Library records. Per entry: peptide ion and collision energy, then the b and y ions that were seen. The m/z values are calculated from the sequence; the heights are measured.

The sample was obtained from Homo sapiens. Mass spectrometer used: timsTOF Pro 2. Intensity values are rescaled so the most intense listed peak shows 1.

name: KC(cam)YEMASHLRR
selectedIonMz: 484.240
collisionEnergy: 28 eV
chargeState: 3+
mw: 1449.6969
581.79: 1.00 = y9(2+)
435.74: 0.63 = y7(2+)
661.81: 0.48 = y10(2+)
334.70: 0.25 = y5(2+)
444.30: 0.23 = y3
500.26: 0.22 = y8(2+)
356.64: 0.21 = b5(2+)
291.19: 0.15 = y4(2+)
581.36: 0.14 = y4
739.43: 0.13 = y6
783.32: 0.10 = b6
668.40: 0.08 = y5
370.22: 0.08 = y6(2+)
1120.49: 0.07 = b9
870.47: 0.04 = y7
999.52: 0.04 = y8
638.80: 0.04 = b10(2+)
END

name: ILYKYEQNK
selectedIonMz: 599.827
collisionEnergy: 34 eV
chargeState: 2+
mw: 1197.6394
809.42: 1.00 = y6
972.48: 0.73 = y7
681.32: 0.62 = y5
810.44: 0.51 = b6
389.21: 0.35 = y3
518.26: 0.30 = y4
227.18: 0.16 = b2
261.16: 0.15 = y2
1085.56: 0.13 = y8
END

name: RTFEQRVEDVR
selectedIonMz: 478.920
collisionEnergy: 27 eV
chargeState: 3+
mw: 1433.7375
581.29: 1.00 = b9(2+)
617.33: 0.38 = y5
274.19: 0.36 = y2
309.17: 0.32 = y5(2+)
515.77: 0.30 = y8(2+)
630.82: 0.28 = b10(2+)
387.22: 0.28 = y6(2+)
534.27: 0.28 = b4
523.77: 0.22 = b8(2+)
389.21: 0.20 = y3
459.25: 0.20 = b7(2+)
662.33: 0.20 = b5
451.25: 0.16 = y7(2+)
409.72: 0.12 = b6(2+)
405.22: 0.10 = b3
639.83: 0.07 = y10(2+)
901.48: 0.05 = y7
END

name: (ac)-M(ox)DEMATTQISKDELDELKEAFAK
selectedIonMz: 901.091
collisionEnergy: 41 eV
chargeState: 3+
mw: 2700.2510
305.08: 1.00 = b2
434.12: 1.00 = b3
636.20: 0.79 = b5
704.35: 0.68 = y12(2+)
1069.05: 0.61 = y19(2+)
737.25: 0.60 = b6
525.78: 0.56 = y9(2+)
868.46: 0.54 = y15(2+)
468.26: 0.53 = y8(2+)
1242.56: 0.53 = b21(2+)
935.52: 0.52 = y8
582.32: 0.50 = y10(2+)
1033.54: 0.50 = y18(2+)
983.01: 0.49 = y17(2+)
1256.61: 0.48 = y22(2+)
436.26: 0.42 = y4
646.84: 0.40 = y11(2+)
811.92: 0.40 = y14(2+)
768.40: 0.39 = y13(2+)
693.39: 0.38 = y6
565.30: 0.38 = y5
1166.47: 0.32 = b10
1134.58: 0.26 = y20(2+)
1163.63: 0.23 = y10
1409.59: 0.23 = b12
806.48: 0.21 = y7
1407.70: 0.21 = y12
1199.10: 0.18 = y21(2+)
1294.57: 0.18 = b11
565.16: 0.12 = b4
1292.67: 0.12 = y11
365.22: 0.10 = y3
1050.55: 0.10 = y9
1079.44: 0.09 = b9
END

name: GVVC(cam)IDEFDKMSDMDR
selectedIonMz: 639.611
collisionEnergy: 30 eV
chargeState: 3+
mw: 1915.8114
831.33: 1.00 = y13(2+)
441.69: 0.93 = y7(2+)
694.78: 0.92 = y11(2+)
637.26: 0.74 = y10(2+)
572.74: 0.43 = y9(2+)
880.87: 0.37 = y14(2+)
536.21: 0.22 = y4
751.32: 0.22 = y12(2+)
644.31: 0.21 = b6
997.41: 0.18 = y8
1144.48: 0.18 = y9
1388.55: 0.10 = y11
421.19: 0.09 = y3
623.25: 0.09 = y5
754.29: 0.09 = y6
882.38: 0.09 = y7
END